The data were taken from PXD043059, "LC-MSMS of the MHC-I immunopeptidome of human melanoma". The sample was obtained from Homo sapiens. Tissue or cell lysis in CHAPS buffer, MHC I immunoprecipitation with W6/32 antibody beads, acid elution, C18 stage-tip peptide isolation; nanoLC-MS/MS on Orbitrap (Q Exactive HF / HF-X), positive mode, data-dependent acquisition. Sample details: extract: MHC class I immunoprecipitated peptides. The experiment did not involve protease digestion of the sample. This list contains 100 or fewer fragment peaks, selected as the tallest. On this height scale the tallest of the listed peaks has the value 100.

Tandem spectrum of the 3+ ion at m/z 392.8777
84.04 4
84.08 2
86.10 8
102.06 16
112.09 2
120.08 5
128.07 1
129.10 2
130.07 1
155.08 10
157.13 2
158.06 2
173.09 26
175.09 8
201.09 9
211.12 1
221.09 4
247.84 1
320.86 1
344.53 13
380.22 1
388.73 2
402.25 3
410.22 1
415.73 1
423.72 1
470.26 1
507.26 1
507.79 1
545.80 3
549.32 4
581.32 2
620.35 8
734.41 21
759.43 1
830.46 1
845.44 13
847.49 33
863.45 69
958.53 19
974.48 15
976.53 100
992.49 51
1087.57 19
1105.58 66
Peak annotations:
402.25: y3 +NRI
549.32: y4 +F
620.35: y5 +A
388.73: y6++ +R
847.49: y7 +A
976.53: y8 +E
1105.58: y9 +E
201.09: b2 +AE
759.43: y6-NH3
380.22: y6-NH3++
830.46: y7-NH3
958.53: y8-H2O
1087.57: y9-H2O
173.09: a2
84.04: Imm-E-H2O
86.10: Imm-L/I
102.06: Imm-E
112.09: Imm-R-NH3
120.08: Imm-F
Peptide: AEEARAFNRI, 99%
Modified residues: none | Mass error: +5.6 ppm | Cleavages seen: 7 of 9 | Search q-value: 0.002 | Residues the ladder does not order: N8-I10